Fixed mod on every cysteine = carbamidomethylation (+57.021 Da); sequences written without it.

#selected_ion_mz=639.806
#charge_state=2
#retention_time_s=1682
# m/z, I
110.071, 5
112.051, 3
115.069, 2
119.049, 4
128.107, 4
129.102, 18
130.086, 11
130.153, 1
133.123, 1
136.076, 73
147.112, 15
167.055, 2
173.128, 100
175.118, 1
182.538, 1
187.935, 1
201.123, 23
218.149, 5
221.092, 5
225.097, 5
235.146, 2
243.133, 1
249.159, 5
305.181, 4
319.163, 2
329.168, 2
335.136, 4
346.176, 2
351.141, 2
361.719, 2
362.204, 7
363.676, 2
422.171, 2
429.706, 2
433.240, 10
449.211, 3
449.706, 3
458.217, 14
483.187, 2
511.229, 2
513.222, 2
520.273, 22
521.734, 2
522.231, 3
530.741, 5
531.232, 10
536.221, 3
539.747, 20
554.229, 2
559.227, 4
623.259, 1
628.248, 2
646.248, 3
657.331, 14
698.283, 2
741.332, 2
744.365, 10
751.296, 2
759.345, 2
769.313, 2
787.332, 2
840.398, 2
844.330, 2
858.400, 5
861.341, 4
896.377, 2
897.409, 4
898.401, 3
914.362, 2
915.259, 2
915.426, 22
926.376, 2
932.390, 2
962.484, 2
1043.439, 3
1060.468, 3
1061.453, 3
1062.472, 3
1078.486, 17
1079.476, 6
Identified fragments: y1+ at 147.112; y2+ at 218.149; y3+ at 305.181; y4+ at 362.204; y5+ at 433.240; y6+ at 520.273; y7+ at 657.331; y7++ at 329.168; y8+ at 744.365; y9+ at 858.400; y9++ at 429.706; y10+ at 915.426; y10++ at 458.217; y11+ at 1078.486; y11++ at 539.747; b2+ at 201.123; b7+ at 759.345; b11+ at 1061.453; b11++ at 531.232; y1-H2O+ at 129.102; y1-NH3+ at 130.086; y8-H2O++ at 363.676; y9-H2O+ at 840.398; y10-H2O+ at 897.409; y10-NH3+ at 898.401; y10-H2O++ at 449.211; y10-NH3++ at 449.706; y11-H2O+ at 1060.468; y11-H2O++ at 530.741; b3-H2O+ at 346.176; b7-H2O+ at 741.332; b11-H2O+ at 1043.439; b11-H2O++ at 522.231; a2+ at 173.128; internal YG at 221.092; internal SH at 225.097; internal YGN at 335.136; imm H at 110.071; imm Y at 136.076
Candidate peptides:
- SLYGNSHSAGSAK, probability 99%
PTMs: none; Chemical formula: C53H83N17O20; Calculated monoisotopic mass: 1277.6000 Da; Matched intensity: 83%; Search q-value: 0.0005; Measured neutral mass: 1277.597 Da; Peptide ends: one end was not made by the enzyme

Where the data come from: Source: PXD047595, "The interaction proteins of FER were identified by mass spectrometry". Sampled organism(s): Arabidopsis thaliana. Sample conditions: genotype: FER-GFP transgenic; treatment: FER-GFP pull-down. The sample was digested using trypsin. The fragmentation method was HCD, and the measurements were made on Q Exactive Plus.